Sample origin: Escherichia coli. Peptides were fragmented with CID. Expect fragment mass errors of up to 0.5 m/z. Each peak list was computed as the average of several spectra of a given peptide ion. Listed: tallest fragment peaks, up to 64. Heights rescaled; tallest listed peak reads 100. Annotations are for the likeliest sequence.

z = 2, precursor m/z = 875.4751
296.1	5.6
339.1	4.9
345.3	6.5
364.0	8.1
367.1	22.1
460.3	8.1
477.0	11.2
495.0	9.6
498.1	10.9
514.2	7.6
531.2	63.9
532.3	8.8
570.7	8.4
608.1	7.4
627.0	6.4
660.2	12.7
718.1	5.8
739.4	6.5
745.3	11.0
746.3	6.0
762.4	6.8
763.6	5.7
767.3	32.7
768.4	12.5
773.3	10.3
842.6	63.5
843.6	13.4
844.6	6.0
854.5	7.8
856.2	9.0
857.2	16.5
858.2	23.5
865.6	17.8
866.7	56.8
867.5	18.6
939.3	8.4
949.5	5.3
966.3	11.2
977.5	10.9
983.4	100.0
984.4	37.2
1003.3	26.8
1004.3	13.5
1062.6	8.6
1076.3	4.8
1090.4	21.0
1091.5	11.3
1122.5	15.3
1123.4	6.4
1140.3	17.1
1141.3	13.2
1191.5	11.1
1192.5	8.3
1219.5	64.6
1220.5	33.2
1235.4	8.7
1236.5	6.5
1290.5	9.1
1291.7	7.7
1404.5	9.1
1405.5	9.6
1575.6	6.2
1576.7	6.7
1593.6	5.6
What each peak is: [(983.4, "y(9)"), (1219.5, "b(11)"), (531.2, "y(5)"), (866.7, "precursor-H2O^2"), (984.4, "y(9) M+1"), (1220.5, "b(11) M+1"), (767.3, "b(7)"), (367.1, "b(4)"), (1090.4, "b(10)"), (1122.5, "y(10)-NH3"), (660.2, "y(6)"), (768.4, "b(7) M+1"), (1091.5, "b(10) M+1"), (966.3, "y(9)-NH3"), (498.1, "b(5)"), (977.5, "b(9)"), (773.3, "y(7)"), (1290.5, "b(12)"), (532.3, "y(5) M+1"), (570.7, "y(10)^2"), (460.3, "y(4)"), (1291.7, "b(12) M+1"), (514.2, "y(5)-NH3"), (1576.7, "b(15) M+1"), (739.4, "a(7)"), (627.0, "y(11)^2"), (1123.4, "y(10)-NH3 M+1"), (1575.6, "b(15)"), (296.1, "b(3)"), (949.5, "a(9)"), (339.1, "a(4)")]
Peptide call: Q[Gln->pyro-Glu]LAAMLRPIIEANNGR
ID confidence: secure
Mods: cyclisation to pyroglutamate on Q1; Elemental formula: C75H128N24O22S; Theoretical neutral mass: 1748.9356 Da; Matched intensity: 61%; Protein's organism: Escherichia coli